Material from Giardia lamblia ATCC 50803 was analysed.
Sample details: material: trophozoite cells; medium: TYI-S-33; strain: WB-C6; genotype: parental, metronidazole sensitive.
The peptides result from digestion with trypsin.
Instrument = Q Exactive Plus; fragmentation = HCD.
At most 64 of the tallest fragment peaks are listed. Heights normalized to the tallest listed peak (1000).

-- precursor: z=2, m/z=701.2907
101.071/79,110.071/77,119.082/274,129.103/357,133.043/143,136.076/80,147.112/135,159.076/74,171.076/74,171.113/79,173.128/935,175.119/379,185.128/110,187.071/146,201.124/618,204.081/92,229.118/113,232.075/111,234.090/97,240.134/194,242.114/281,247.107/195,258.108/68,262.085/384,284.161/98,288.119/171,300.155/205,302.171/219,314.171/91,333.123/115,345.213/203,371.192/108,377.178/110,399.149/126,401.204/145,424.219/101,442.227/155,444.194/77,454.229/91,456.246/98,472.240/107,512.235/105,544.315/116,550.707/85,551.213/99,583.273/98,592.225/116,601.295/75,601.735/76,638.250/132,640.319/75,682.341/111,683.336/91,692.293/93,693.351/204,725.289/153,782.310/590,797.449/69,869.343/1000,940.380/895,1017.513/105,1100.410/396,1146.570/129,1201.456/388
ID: SITC[Carbamidomethyl]ASGSC[Carbamidomethyl]TSDR (confidence 0.99)
Bonds covered: 9 of 12; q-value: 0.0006; Protein: Uncharacterized protein (GL50803_005809, A8BQ63); Position in protein: 751-763; Observed mass: 1400.567 Da; Peptide ends: one end was not made by the enzyme
Peak identities:
175.12 → y1
377.18 → y3
638.25 → y5
725.29 → y6
782.31 → y7
869.34 → y8
940.38 → y9
1100.41 → y10
550.71 → y10^2+
1201.46 → y11
201.12 → b2
302.17 → b3
592.23 → y11-H2O^2+
284.16 → b3-H2O
444.19 → b4-H2O
173.13 → a2
159.08 → internal-AS
204.08 → internal-C[Carbamidomethyl]A-CO
232.08 → internal-C[Carbamidomethyl]A
234.09 → internal-TC[Carbamidomethyl]-CO
262.09 → internal-TC[Carbamidomethyl]
333.12 → internal-TC[Carbamidomethyl]A
133.04 → immonium C(cam)
551.21 → y10^2+ M+1